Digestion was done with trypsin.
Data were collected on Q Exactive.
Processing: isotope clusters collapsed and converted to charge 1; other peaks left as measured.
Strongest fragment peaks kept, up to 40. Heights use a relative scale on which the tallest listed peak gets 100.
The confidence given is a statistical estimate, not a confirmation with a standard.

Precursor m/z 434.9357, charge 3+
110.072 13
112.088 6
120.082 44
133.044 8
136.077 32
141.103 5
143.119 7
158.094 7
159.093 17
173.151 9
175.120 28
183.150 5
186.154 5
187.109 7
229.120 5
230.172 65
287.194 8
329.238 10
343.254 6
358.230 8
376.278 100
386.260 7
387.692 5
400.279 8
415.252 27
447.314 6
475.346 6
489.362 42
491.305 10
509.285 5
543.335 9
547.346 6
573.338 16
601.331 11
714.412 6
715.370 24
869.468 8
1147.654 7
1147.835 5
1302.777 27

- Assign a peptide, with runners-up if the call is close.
  (+229.16)-GAGWNVIK(+229.16)
Est. probability: 99%

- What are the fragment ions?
  imm W (159.093), whole tag (230.172), b1 (287.194), b2 (358.230), y1 (376.278), b3 (415.252), y2 (489.362), a4 (573.338), b4 (601.331), b5 (715.370)

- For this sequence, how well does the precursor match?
  Theoretical m/z = 434.9360, thus error = -0.7 ppm.